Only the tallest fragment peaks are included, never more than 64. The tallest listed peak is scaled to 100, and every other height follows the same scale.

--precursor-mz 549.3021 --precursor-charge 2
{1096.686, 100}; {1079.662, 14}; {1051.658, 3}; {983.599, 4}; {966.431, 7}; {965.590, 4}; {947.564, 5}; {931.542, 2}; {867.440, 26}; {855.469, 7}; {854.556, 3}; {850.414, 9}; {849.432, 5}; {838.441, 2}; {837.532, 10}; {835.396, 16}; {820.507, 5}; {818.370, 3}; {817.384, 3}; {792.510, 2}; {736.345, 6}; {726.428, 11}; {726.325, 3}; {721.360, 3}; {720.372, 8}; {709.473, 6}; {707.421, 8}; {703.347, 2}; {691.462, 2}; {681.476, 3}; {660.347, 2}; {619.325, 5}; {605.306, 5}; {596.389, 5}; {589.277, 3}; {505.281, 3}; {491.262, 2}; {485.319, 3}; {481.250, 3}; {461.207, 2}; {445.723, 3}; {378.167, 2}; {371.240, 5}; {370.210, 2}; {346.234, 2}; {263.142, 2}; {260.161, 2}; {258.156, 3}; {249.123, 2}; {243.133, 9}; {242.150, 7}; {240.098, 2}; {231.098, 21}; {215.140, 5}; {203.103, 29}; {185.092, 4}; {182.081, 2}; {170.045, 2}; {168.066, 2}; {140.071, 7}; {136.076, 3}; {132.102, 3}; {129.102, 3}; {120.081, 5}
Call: LEEPNRVQL
Match confidence: probable
Also possible: none
Modified residues: none; Chemical formula: C47H80N14O16; Precursor mass error: +1.8 ppm; Explained intensity: 11%; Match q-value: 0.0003; From protein: Pancreas/duodenum homeobox protein 1 (PDX1, P52945)
Annotation:
{1096.686, 100} ?; {1079.662, 14} ?; {1051.658, 3} ?; {983.599, 4} ?; {966.431, 7} ?; {965.590, 4} ?; {947.564, 5} ?; {931.542, 2} ?; {867.440, 26} ?; {855.469, 7} y(7)+; {854.556, 3} ?; {850.414, 9} ?; {849.432, 5} ?; {838.441, 2} b(7)+; {837.532, 10} ?; {835.396, 16} ?; {820.507, 5} ?; {818.370, 3} ?; {817.384, 3} ?; {792.510, 2} ?; {736.345, 6} ?; {726.428, 11} y(6)+; {726.325, 3} ?; {721.360, 3} b(6)-H2O+; {720.372, 8} ?; {709.473, 6} ?; {707.421, 8} ?; {703.347, 2} ?; {691.462, 2} ?; {681.476, 3} ?; {660.347, 2} ?; {619.325, 5} ?; {605.306, 5} ?; {596.389, 5} ?; {589.277, 3} ?; {505.281, 3} ?; {491.262, 2} ?; {485.319, 3} ?; {481.250, 3} ?; {461.207, 2} ?; {445.723, 3} ?; {378.167, 2} ?; {371.240, 5} ?; {370.210, 2} ?; {346.234, 2} ?; {263.142, 2} ?; {260.161, 2} y(2)+; {258.156, 3} ?; {249.123, 2} ?; {243.133, 9} b(2)+; {242.150, 7} y(2)-H2O+; {240.098, 2} ?; {231.098, 21} ?; {215.140, 5} a(2)+; {203.103, 29} ?; {185.092, 4} ?; {182.081, 2} ?; {170.045, 2} ?; {168.066, 2} ?; {140.071, 7} ?; {136.076, 3} ?; {132.102, 3} y(1)+; {129.102, 3} ?; {120.081, 5} ?
Probably co-isolated: TEFTNKNML (2+), giving 231.098 b(2)+ | 263.142 y(2)+ | 378.167 b(3)+ | 505.281 y(4)+ | 619.325 y(5)+ | 720.372 y(6)+ | 835.396 b(7)+ | 867.440 y(7)+ | 966.431 b(8)+

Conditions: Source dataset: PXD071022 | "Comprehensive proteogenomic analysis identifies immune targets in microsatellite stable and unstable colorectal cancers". Sample: Homo sapiens. Sample conditions: material: primary tumor tissue (large intestine); clinical group: colorectal adenocarcinoma; extract: HLA class I peptides (W6/32 immunoprecipitation). There was no protease digestion in this experiment. Spectra were acquired on Orbitrap Ascend.